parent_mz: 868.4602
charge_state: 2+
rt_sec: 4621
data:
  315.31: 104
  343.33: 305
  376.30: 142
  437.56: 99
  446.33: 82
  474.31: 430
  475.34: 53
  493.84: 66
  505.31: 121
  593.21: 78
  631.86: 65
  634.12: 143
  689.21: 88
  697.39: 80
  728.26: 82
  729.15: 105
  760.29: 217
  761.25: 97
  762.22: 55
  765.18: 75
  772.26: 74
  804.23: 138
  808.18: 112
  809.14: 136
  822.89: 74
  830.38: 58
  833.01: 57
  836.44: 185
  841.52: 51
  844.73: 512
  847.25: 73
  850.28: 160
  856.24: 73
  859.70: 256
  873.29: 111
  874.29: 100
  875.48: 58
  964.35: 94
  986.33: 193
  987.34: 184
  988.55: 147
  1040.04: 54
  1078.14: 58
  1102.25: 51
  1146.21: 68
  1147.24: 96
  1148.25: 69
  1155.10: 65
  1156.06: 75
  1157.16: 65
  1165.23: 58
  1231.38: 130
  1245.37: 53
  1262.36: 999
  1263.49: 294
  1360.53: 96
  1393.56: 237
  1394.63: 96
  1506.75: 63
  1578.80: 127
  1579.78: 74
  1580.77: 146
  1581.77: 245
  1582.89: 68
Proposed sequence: (+229.16)-LMPSNC(+57.02)GLEEK(+229.16)
Estimated confidence: 99%
Modified residues: a TMT 6/10/11-plex tag on the N-terminus, carbamidomethylation on C6 and a TMT 6/10/11-plex tag on K11
Monoisotopic mass: 1734.9050 Da
Precursor error: +0.5 ppm
Share of listed intensity explained: 46%
Bond coverage: 7 of 10
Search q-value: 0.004
Protein match: Protein S100-A14 (S100A14, Q9HCY8)
Residues: 57-67
Termini: one end was not made by the enzyme
Peak assignments: 1262.36 y9, 474.31 b2, 343.33 b1, 1263.49 y9 iso1, 859.70 parent-H2O(2+), 1393.56 y10, 634.12 y3, 376.30 y1, 804.23 y5, 1231.38 b9, 505.31 y2, 315.31 a1, 1360.53 b10, 1394.63 y10 iso1, 964.35 y6, 446.33 a2, 697.39 y10(2+), 772.26 b5, 631.86 y9(2+), 475.34 b2 iso1, 1245.37 y9-NH3

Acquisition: Derived from Homo sapiens. Sample conditions: run type: fraction series; material: hiPSC-derived pancreatic endocrine cells and adult pancreatic islets (mixed in TMT pool); extract: basic pH reversed-phase peptide fraction. The protein sample was treated with trypsin for digestion. Spectra were recorded on Orbitrap Fusion using CID fragmentation. Fragments were measured at unit resolution, so match them within 0.5 m/z.